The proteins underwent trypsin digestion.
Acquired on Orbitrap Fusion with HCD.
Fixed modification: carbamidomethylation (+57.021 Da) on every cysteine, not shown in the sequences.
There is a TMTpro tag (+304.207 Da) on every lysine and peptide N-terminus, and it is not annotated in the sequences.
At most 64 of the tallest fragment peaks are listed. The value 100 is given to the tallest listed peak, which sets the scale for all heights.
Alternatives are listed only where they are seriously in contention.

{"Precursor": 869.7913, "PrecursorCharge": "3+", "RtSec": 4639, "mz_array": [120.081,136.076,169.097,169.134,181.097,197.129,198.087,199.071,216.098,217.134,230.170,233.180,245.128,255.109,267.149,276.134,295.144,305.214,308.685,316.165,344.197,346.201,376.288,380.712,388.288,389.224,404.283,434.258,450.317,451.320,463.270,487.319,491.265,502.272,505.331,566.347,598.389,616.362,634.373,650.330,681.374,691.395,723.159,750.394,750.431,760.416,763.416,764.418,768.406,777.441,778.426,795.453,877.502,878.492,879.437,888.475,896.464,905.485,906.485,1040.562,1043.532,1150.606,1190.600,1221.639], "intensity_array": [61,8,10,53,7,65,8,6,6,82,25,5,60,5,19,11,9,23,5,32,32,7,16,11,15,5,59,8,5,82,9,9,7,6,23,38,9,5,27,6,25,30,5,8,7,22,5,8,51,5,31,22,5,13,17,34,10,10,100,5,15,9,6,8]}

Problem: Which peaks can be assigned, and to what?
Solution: y1 +K 451.320 | y2 +D 566.347 | y3 +D 681.374 | y4 +S 768.406 | y5 +Q 896.464 | y6 +F 1043.532 | y7 +F 1190.600 | b1 +V 404.283 | b2 +T 505.331 | b3 +E 634.373 | b4 +G 691.395 | b5 +S 778.426 | b6 +Q 906.485 | b8 +PF 1150.606 | b9 +A 1221.639 | y4-H2O 750.394 | y5-NH3 879.437 | b2-H2O 487.319 | b3-H2O 616.362 | b5-H2O 760.416 | b6-H2O 888.475 | a1 376.288 | a5 750.431 | a6 878.492 | int AP 169.097 | int PV-CO 169.134 | int PV 197.129 | int SQ-H2O 198.087 | int SQ 216.098 | int PF-CO 217.134 | int PF 245.128 | int FF-CO 267.149 | int FQ 276.134 | int FF 295.144 | int PFA 316.165 | int PVF 344.197 | int PVFF 491.265 | Imm-F 120.081 | tag ion 305.214

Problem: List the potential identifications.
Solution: VTEGSQPFAPVFFQSDDK - 0.99